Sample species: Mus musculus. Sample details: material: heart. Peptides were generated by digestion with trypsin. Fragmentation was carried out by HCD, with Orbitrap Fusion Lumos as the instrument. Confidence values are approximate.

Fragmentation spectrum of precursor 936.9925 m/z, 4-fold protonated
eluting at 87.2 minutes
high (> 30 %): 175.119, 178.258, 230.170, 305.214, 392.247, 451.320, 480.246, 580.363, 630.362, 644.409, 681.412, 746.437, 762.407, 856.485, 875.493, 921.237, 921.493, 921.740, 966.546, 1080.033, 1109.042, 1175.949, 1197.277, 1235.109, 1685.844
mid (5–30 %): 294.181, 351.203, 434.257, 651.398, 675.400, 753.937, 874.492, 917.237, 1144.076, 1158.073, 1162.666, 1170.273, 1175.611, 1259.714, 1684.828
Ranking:
1) (tmtpro)-SPSWISASMTEPLEHAEGVATPPVGEVTEK(tmtpro) | high, 90%
Elemental formula: C153[13C]14H264N36[15N]4O54S; Monoisotopic mass: 3743.9213 Da; Mass error: +5.2 ppm; Explained intensity: 37%; Backbone bonds with an ion: 9 of 29; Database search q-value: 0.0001; Taxon: Mus musculus; Order not fixed by the main ion series: P2-W4, S6-T21, P23-V24, G25-V27
Fragment ions: 451.320 = y1, 580.363 = y2, 681.412 = y3, 966.546 = y6, 1162.666 = y8, 1259.714 = y9, 630.362 = y9++, 392.247 = b1, 762.407 = b4, 875.493 = b5, 294.181 = internal PPV, 351.203 = internal PPVG, 480.246 = internal PPVGE, 305.214 = tag ion